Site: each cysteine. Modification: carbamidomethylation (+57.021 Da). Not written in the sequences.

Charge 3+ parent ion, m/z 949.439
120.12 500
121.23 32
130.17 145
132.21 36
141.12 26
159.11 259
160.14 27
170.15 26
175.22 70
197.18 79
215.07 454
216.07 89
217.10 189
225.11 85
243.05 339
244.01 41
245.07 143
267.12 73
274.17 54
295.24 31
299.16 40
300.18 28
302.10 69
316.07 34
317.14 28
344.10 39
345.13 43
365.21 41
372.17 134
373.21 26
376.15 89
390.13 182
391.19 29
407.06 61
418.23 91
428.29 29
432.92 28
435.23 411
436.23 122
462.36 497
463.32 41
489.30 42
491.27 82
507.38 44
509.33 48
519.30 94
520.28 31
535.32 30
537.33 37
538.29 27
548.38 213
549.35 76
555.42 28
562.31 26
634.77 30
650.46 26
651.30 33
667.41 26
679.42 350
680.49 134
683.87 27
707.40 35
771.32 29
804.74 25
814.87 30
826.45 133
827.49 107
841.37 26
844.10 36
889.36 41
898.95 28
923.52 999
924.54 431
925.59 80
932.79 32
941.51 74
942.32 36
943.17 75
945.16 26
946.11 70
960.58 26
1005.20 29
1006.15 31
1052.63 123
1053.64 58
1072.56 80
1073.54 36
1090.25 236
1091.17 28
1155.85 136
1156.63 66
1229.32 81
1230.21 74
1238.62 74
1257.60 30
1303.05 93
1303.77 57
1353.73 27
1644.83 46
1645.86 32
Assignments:
175.22,y1 +R
435.23,y3 +PY
548.38,y4 +L
679.42,y5 +M
826.45,y6 +F
923.52,y7 +P
462.36,y7++
1052.63,y8 +E
1238.62,y9 +W
1353.73,y10 +D
1644.83,y12 +CM
1005.20,y15++ +NHI
1090.25,y17++ +GI
1155.85,y18++ +M
1229.32,y19++ +F
1303.05,y20++ +F
243.05,b2 +EL
390.13,b3 +F
537.33,b4 +F
418.23,y3-NH3
225.11,b2-H2O
372.17,b3-H2O
519.30,b4-H2O
707.40,b6-H2O
1072.56,b9-NH3
215.07,a2
509.33,a4
120.12,immonium F
159.11,immonium W
373.21,b3-H2O iso1
391.19,b3 iso1
436.23,y3 iso1
520.28,b4-H2O iso1
549.35,y4 iso1
680.49,y5 iso1
924.54,y7 iso1
1053.64,y8 iso1
1073.54,b9-NH3 iso1
1645.86,y12 iso1
ID: ELFFMGINHICMDWEPFMLPYR (confidence 0.99)
Mods: only the fixed ones
Intensity explained: 69%
Cleavages seen: 15 of 21
Neutral mass: 2845.295 Da
Residues the ladder does not order: E1-L2, G6-I7, N8-I10, C11-M12, P20-Y21

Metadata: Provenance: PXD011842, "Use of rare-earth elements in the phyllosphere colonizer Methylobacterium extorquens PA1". The analysed material came from Methylorubrum extorquens PA1. Recorded for this sample: strain: PA1; material: bacterial cells. Proteins were subjected to digestion with trypsin. Recorded with HCD fragmentation (instrument: Orbitrap Fusion). Expect fragment mass errors of up to 0.5 m/z.